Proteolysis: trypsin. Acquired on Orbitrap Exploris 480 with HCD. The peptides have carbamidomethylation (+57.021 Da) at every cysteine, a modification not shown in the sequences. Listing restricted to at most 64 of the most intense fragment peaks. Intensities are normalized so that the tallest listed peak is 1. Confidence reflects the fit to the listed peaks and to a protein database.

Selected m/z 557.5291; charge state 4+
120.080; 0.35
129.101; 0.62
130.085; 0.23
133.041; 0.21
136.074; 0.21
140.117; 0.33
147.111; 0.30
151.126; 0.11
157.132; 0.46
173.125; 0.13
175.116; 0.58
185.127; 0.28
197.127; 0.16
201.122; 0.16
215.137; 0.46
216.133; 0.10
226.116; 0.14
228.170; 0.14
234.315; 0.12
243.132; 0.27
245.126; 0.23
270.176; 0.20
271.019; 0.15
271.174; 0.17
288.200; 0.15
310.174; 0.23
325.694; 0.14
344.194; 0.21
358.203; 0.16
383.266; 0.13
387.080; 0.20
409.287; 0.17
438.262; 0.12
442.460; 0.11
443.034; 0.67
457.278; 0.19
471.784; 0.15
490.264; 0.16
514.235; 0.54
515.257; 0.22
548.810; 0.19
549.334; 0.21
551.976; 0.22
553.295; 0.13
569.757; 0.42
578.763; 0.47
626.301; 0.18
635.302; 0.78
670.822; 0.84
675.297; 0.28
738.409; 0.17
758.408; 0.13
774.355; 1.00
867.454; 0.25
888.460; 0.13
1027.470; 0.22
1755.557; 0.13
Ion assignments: 120.08 (F immonium), 129.10 (y1-H2O), 130.09 (y1-NH3), 133.04 (C(cam) immonium), 136.07 (Y immonium), 147.11 (y1), 157.13 (internal-LA-CO), 173.13 (internal-IS-CO), 185.13 (internal-LA), 197.13 (b2), 201.12 (internal-IS), 215.14 (internal-LE-CO), 243.13 (internal-LE), 245.13 (internal-PF), 310.17 (y2), 344.19 (b3), 438.26 (y3), 457.28 (b4), 514.24 (y8²⁺), 553.30 (y4), 569.76 (y9-H2O²⁺), 578.76 (y9²⁺), 626.30 (y10-H2O²⁺), 635.30 (y10²⁺), 670.82 (y11²⁺), 675.30 (internal-PFISDD), 738.41 (y6), 774.36 (b7), 867.45 (y7), 1027.47 (y8)
Candidates, best first:
1. VPFISDDLALECEGKDKYK, probability 0.99
Modified residues: only the fixed ones; Chemical formula: C99H155N23O33S; Calculated monoisotopic mass: 2226.0878 Da; Precursor mass error: -0.2 ppm; Bond coverage: 14 of 18; Order not fixed by the main ion series: V1-P2, S5-D7, G14-K15